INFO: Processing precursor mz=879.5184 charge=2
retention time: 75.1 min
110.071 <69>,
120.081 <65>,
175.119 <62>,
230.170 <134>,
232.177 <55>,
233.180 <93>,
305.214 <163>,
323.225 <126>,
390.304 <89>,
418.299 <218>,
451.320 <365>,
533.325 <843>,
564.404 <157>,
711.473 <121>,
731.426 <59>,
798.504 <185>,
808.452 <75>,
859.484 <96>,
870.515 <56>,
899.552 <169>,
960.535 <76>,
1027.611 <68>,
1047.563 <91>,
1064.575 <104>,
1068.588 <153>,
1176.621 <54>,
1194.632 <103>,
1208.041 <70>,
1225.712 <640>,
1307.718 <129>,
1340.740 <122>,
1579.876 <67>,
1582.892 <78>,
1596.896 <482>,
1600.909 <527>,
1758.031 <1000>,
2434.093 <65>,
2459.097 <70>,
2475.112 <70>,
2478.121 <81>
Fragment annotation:
m/z 120.081: immonium F
m/z 305.214: whole tag
m/z 390.304: a1
m/z 418.299: b1
m/z 451.320: y1
m/z 533.325: b2
m/z 564.404: y2
m/z 711.473: y3
m/z 731.426: b4
m/z 798.504: y4
m/z 859.484: b5
m/z 870.515: parent-H2O²⁺
m/z 899.552: y5
m/z 960.535: b6
m/z 1027.611: y6
m/z 1047.563: b7
m/z 1176.621: b8-H2O
m/z 1194.632: b8
m/z 1225.712: y8
m/z 1307.718: b9
m/z 1340.740: y9
m/z 1758.031: parent
ID: [TMTpro]-LDPTQTSFLK[TMTpro] (prob. 0.99)
Modified residues: a TMTpro tag on the N-terminus and a TMTpro tag on K10 | Calculated mass: 1757.0220 Da | Mass error: +0.1 ppm | Bonds covered: 8 of 9 | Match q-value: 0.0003 | Protein: Protein NDRG2 (Ndrg2, Q8VBU2) | Protein positions: 278-287 | Taxon: Rattus norvegicus | Observed mass: 1757.022 Da | Residues whose order the peaks leave open: P3-T4

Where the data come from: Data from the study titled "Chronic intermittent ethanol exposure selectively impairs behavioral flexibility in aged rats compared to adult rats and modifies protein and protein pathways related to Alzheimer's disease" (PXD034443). Sampled organism(s): Rattus norvegicus. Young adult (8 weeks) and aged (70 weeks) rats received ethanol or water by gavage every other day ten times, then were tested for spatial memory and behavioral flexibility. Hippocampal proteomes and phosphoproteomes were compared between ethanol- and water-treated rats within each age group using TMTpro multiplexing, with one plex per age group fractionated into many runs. Conditions of this sample: material: hippocampus; time: aged (70 weeks old at start); tmt mix: ethanol gavage and water gavage rats; fraction: 15. The peptides result from digestion with trypsin. Note that the instrument was Q Exactive HF.